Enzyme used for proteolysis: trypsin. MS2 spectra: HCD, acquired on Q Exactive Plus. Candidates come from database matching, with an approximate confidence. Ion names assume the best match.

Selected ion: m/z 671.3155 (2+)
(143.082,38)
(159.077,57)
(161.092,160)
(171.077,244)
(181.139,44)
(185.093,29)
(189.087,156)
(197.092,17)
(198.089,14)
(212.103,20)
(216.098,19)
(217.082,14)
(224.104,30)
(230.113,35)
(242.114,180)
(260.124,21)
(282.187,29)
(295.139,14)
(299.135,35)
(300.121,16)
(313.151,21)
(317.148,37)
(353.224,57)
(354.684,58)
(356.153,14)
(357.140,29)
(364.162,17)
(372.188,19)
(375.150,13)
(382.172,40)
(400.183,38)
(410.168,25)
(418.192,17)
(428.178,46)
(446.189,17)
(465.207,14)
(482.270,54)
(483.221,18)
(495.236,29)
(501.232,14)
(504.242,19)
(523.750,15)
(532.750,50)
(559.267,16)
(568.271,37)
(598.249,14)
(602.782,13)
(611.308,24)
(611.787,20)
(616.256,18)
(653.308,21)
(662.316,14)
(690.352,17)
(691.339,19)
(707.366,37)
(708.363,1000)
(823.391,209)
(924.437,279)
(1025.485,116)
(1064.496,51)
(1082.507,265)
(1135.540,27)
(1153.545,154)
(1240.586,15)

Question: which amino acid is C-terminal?
Arginine, written R.

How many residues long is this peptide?
Length: 13 residues.

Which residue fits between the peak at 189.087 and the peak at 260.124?
Gap: 71.037 | Match: alanine (A) | Residue mass: 71.037

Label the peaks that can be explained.
181.14 [y1 +R[+6.0201]], 282.19 [y2 +T], 353.22 [y3 +A], 482.27 [y4 +E], 611.31 [y5 +E], 708.36 [y6 +P], 354.68 [y6 2+], 823.39 [y7 +D], 924.44 [y8 +T], 1025.49 [y9 +T], 1082.51 [y10 +G], 1153.55 [y11 +A], 1240.59 [y12 +S], 189.09 [b2 +TS], 260.12 [b3 +A], 317.15 [b4 +G], 418.19 [b5 +T], 690.35 [y6-H2O], 691.34 [y6-NH3], 504.24 [y9-H2O 2+], 1064.50 [y10-H2O], 532.75 [y10-H2O 2+], 1135.54 [y11-H2O], 568.27 [y11-H2O 2+], 611.79 [y12-H2O 2+], 171.08 [b2-H2O], 242.11 [b3-H2O], 299.14 [b4-H2O], 400.18 [b5-H2O], 501.23 [b6-H2O], 616.26 [b7-H2O], 161.09 [a2], 662.32 [p-H2O 2+], 159.08 [internal-SA], 198.09 [internal-SAG-H2O], 212.10 [internal-AGT-H2O], 216.10 [internal-SAG], 217.08 [internal-TD], 230.11 [internal-AGT], 375.15 [internal-GTTD]

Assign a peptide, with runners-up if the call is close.
TSAGTTDPEEATR[+6.0201]
Conf.: 0.99

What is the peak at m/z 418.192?
The ion b5 accounts for m/z 418.192: the first 5 residues (TSAGT), charge 1+.

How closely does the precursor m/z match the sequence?
From the calculated m/z, 671.3148, an error of +1.0 ppm follows.

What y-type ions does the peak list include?
y1, y2, y3, y4, y5, y6, y7, y8, y9, y10, y11 and y12.

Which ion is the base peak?
m/z 708.363 is identified as y6, representing the last 6 residues (PEEATR), charge 1+.